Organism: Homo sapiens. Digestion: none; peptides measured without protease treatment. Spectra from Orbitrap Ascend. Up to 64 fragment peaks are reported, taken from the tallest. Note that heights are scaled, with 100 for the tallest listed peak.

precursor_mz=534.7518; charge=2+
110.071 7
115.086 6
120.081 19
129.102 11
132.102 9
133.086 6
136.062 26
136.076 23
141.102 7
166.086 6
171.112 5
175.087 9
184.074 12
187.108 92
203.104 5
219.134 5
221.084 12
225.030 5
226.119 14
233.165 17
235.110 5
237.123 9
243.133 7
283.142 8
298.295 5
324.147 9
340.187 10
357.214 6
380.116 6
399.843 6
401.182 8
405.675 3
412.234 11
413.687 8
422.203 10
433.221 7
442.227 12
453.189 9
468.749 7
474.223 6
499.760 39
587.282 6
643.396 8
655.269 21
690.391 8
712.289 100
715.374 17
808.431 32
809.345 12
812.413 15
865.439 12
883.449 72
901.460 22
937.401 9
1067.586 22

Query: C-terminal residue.
Leucine or isoleucine [L/I].

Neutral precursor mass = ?
Using (m/z − 1.00728) × 2, the mass is 1067.489 Da.

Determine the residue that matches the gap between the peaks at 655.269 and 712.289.
The interval measures 57.020 and matches glycine (G), residue mass 57.021.

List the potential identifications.
WHEMAGPQL
How sure: 99%
Runners-up: none

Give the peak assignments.
imm H 110.071 | y1+ 132.102 | int AGP 226.119 | y2-NH3+ 243.133 | int GPQ 283.142 | b2+ 324.147 | y3-NH3+ 340.187 | y3+ 357.214 | b3+ 453.189 | b5+ 655.269 | b6+ 712.289 | b7+ 809.345 | b8+ 937.401

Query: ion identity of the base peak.
The peak at m/z 712.289 is assigned to b6+, which represents the first 6 residues (WHEMAG), charge 1+.

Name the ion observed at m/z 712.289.
The identity of the m/z 712.289 peak is b6+: the first 6 residues (WHEMAG), charge 1+.

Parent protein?
Mesoderm induction early response protein 2 (MIER2, Q8N344), residues 250 to 258.

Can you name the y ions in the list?
y1 and y3.